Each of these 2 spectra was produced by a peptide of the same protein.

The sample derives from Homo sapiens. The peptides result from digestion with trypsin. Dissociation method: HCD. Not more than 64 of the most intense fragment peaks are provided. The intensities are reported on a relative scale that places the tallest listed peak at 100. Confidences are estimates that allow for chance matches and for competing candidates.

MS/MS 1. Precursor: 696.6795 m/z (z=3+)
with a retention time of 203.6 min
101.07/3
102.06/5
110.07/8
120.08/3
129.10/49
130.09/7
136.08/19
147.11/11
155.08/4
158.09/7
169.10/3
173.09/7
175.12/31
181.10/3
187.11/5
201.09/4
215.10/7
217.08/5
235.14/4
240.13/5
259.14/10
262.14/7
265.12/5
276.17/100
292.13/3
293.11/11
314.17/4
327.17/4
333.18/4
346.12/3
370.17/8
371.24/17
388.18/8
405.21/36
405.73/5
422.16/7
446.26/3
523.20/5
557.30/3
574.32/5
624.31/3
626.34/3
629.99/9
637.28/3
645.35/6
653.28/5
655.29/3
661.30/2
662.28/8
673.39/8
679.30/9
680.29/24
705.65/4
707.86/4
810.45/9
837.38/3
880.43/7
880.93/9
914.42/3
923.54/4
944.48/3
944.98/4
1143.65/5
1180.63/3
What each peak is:
  147.11 y1 +K
  262.14 y2 +D
  333.18 y3 +A
  446.26 y4 +L
  574.32 y5 +Q
  673.39 y6 +V
  810.45 y7 +H
  405.73 y7^2
  923.54 y8 +L
  1180.63 y10 +EQ
  626.34 y11^2 +A
  707.86 y12^2 +Y
  880.43 y15^2 +SEE
  944.48 y16^2 +K
  629.99 y16^3
  201.09 b2 +AE
  129.10 y1-H2O
  130.09 y1-NH3
  557.30 y5-NH3
  173.09 a2
  346.12 internal SEE
  422.16 internal EEY
  101.07 imm Q
  102.06 imm E
  110.07 imm H
  136.08 imm Y
  880.93 y15^2 M+1
  944.98 y16^2 M+1
Putative peptide: AEKSEEYAEQLHVQLADK - secure

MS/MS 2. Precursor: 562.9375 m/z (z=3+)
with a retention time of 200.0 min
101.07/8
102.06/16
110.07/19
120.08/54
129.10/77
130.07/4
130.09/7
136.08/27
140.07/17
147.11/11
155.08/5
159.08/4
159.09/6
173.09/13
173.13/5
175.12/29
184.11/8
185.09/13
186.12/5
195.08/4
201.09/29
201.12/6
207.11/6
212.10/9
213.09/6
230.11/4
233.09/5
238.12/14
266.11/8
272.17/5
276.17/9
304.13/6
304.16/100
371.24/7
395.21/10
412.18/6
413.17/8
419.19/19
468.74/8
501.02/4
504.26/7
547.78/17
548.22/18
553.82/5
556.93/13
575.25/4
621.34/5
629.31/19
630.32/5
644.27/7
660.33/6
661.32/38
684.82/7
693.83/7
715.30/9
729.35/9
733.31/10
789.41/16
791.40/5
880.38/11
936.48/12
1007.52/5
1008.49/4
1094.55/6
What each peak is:
  175.12 y1 +R
  304.16 y2 +E
  419.19 y3 +N(deam)
  661.32 y5 +LE
  789.41 y6 +K
  395.21 y6^2
  936.48 y7 +F
  468.74 y7^2
  1007.52 y8 +A
  504.26 y8^2
  1094.55 y9 +S
  547.78 y9^2
  629.31 y10^2 +Y
  693.83 y11^2 +E
  729.35 y12^2 +A
  230.11 b2 +QT
  684.82 y11-H2O^2
  212.10 b2-H2O
  213.09 b2-NH3
  412.18 b4-H2O
  413.17 b4-NH3
  575.25 b5-H2O
  880.38 b8-H2O
  1008.49 b9-H2O
  101.07 a1
  556.93 precursor-H2O^3
  155.08 internal TA-H2O
  159.08 internal SA
  173.09 internal TA
  201.09 internal AE
  276.17 internal FK
  102.06 imm E
  120.08 imm F
  136.08 imm Y
Putative peptide: QTAEYSAFKLEN(deam)ER - secure

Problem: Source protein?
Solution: Outer dense fiber protein 2 (ODF2, Q5BJF6).

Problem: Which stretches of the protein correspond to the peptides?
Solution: AEKSEEYAEQLHVQLADK (413-430), QTAEYSAFKLENER (497-510).

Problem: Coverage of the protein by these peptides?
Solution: 4%, that is 32 of 829 residues.